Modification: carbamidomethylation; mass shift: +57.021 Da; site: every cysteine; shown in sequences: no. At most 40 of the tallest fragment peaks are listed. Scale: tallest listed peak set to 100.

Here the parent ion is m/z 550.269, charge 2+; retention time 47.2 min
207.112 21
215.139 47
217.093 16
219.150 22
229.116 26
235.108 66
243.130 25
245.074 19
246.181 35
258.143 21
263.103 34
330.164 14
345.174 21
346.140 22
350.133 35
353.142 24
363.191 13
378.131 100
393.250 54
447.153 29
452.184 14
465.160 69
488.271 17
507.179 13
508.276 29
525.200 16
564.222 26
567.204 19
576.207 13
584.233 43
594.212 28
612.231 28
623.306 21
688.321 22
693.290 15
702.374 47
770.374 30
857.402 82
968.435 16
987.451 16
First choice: IESFDDFVK
Confidence: 0.99
Runners-up: none
Modified residues: none
Elemental formula: C51H74N10O17
Calculated monoisotopic mass: 1098.5233 Da
Matched intensity: 47%
Backbone bonds with an ion: 6 of 8
Identified fragments: 246.18 y2 +VK | 393.25 y3 +F | 508.28 y4 +D | 623.31 y5 +D | 770.37 y6 +F | 857.40 y7 +S | 243.13 b2 +IE | 330.16 b3 +S | 968.44 y8-18 | 215.14 a2 | 350.13 internal SFD | 378.13 internal FDD | 465.16 internal SFDD | 525.20 internal FDDF

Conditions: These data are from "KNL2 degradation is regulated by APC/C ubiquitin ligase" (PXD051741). The biological source of the sample is Arabidopsis thaliana. The sample: extract: IgG bead affinity purification, in-gel tryptic digest. Protease: trypsin. Spectrometer: maXis.